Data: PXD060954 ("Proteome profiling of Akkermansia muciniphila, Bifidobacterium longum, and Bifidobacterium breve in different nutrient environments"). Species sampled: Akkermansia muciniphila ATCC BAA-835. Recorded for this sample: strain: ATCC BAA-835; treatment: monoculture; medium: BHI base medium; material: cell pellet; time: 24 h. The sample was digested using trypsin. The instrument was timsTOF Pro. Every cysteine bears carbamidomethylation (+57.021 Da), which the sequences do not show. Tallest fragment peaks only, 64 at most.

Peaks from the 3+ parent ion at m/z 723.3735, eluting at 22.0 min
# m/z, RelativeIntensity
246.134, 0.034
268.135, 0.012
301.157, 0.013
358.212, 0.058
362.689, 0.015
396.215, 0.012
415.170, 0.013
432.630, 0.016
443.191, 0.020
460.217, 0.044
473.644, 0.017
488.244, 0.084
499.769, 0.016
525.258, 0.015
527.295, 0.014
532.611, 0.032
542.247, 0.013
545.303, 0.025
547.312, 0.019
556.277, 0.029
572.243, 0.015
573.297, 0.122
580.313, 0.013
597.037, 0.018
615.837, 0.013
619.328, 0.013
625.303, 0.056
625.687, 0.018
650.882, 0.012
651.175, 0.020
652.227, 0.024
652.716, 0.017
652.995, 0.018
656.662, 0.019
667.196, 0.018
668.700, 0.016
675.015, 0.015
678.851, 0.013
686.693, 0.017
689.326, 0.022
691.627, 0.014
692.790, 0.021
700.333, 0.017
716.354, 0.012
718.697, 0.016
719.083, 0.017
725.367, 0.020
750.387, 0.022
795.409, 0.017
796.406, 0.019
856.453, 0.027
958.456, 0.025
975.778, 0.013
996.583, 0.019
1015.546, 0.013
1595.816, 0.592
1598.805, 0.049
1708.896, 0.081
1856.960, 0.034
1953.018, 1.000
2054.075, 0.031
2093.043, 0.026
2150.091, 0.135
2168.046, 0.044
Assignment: NTPFIPQDLALYAVHPESR (0.99)
Modified residues: none; Calculated mass: 2167.1062 Da; Error: -3.5 ppm; Share of listed intensity explained: 67%; Bond coverage: 9 of 18; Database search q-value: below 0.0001; Species: Akkermansia muciniphila; Measured neutral mass: 2167.099 Da
Matched peaks: 358.212 is PFI internal, 362.689 is y6^2, 443.191 is b4-NH3, 460.217 is b4, 488.244 is y4, 545.303 is a5, 556.277 is b5-NH3, 573.297 is b5, 619.328 is y16^3, 625.303 is y5, 795.409 is y7, 1595.816 is y14, 1708.896 is y15, 1953.018 is y17, 2054.075 is y18